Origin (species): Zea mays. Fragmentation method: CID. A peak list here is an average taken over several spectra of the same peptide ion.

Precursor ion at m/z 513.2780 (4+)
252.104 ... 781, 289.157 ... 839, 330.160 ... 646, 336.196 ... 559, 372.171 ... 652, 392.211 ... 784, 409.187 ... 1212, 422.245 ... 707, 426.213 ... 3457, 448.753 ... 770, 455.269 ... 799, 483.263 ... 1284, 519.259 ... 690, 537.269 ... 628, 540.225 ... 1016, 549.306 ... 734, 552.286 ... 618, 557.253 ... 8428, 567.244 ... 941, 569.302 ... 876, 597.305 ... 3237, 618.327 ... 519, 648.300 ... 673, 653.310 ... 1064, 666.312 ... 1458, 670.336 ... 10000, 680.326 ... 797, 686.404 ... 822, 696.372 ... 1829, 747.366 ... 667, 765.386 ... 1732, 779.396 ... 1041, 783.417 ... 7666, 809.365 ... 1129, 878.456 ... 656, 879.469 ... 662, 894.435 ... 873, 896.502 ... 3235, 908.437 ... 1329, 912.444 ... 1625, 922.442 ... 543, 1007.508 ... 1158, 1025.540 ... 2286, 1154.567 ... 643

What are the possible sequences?
FVVHNVSELELLLMHNR, probability 0.99

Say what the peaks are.
252.104 int(HN) | 289.157 y2 | 330.160 int(SEL) | 336.196 int(VVH) | 372.171 int(ELE) | 409.187 y3-NH3 | 426.213 y3 | 448.753 y7^2 | 455.269 a4 | 483.263 b4 | 540.225 y4-NH3 | 557.253 y4 | 597.305 b5 | 653.310 y5-NH3 | 670.336 y5 | 696.372 b6 | 765.386 b7-H2O | 879.469 y7-NH3 | 894.435 b8-H2O | 896.502 y7 | 912.444 b8 | 1007.508 b9-H2O | 1025.540 precursor^2 | 1154.567 b10

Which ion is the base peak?
m/z 670.336 = y5; the last 5 residues (LMHNR), charge 1+.